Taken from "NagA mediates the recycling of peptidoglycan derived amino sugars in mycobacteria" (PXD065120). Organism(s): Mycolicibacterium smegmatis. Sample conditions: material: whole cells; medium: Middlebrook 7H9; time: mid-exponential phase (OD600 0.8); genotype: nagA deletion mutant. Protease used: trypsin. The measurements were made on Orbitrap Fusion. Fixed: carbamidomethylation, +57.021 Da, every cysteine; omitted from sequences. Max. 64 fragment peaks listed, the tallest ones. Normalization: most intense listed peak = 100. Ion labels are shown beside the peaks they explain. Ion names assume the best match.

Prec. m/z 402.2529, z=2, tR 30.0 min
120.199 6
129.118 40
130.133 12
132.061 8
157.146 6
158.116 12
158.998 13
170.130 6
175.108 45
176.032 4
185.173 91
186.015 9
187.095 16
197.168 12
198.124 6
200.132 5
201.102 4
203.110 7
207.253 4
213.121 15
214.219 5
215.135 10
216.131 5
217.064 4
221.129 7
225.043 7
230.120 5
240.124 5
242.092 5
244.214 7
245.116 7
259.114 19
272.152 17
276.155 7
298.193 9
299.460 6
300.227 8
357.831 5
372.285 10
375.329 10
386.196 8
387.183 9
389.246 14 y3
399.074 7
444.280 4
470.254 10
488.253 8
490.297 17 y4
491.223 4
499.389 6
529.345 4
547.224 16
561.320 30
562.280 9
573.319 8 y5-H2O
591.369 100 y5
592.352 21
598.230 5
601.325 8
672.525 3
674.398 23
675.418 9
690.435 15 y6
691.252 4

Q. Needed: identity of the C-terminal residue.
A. Arginine (R).

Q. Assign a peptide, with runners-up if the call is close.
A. LVTTLTR (confidence 99%)